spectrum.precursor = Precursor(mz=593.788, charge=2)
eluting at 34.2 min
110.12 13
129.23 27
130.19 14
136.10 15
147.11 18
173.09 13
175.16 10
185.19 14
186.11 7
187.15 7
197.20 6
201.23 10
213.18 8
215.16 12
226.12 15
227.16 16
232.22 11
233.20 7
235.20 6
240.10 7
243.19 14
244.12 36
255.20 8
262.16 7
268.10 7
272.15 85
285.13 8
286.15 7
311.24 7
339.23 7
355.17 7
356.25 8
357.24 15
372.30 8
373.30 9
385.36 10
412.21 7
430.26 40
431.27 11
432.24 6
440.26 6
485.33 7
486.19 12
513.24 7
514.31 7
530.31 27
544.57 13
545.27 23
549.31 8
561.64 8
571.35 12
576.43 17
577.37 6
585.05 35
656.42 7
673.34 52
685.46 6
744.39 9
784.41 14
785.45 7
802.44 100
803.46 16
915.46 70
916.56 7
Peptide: N(+0.98)GVIEQDGTPR
Conf.: very strong
Modifications: deamidation on N1
Formula: C48H79N15O20
Calculated monoisotopic mass: 1185.5626 Da
Cleavages seen: 8 of 10
Precursor neutral mass: 1185.561 Da
Residues the ladder does not order: N1-G2, T9-P10
Ions assigned:
173.09 b2+
175.16 y1+
244.12 a3+
272.15 y2+ or b3+
355.17 y3-H2O+
356.25 y3-NH3+
357.24 a4+
373.30 y3+
385.36 b4+
412.21 y4-H2O+
430.26 y4+
431.27 y4+ isotope
514.31 b5+
545.27 y5+
585.05 precursor-H2O++
656.42 y6-NH3+
673.34 y6+
784.41 y7-H2O+
802.44 y7+
803.46 y7+ isotope
915.46 y8+
916.56 y8+ isotope

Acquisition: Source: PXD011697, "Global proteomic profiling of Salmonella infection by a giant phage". Sample conditions: organism: Salmonella enterica serovar Typhimurium; material: cells; medium: M9CA medium with glucose. The digest was prepared with trypsin. Which instrument? Orbitrap Fusion Lumos. Fragment tolerance: 0.5 m/z.